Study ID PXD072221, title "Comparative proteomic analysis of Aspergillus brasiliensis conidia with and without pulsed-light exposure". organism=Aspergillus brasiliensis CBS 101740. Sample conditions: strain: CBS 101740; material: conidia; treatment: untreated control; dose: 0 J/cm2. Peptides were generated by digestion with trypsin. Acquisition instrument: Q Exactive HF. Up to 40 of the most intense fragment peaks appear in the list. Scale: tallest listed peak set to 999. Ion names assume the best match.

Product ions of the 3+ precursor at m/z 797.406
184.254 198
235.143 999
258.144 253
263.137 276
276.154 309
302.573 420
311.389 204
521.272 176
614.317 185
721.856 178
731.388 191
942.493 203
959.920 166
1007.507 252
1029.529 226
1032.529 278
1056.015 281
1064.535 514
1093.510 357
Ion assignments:
276.154	y2
731.388	y7
1093.510	y11
1007.507	y20++
1064.535	y21++
263.137	b2
258.144	y2-H2O
1032.529	y21-CH4SO++
1056.015	y21-NH3++
235.143	a2
Leading candidate: VYNSDKLIHGGLSGAM(ox)AGDLVEK (about even)
Precursor neutral mass: 2389.196 Da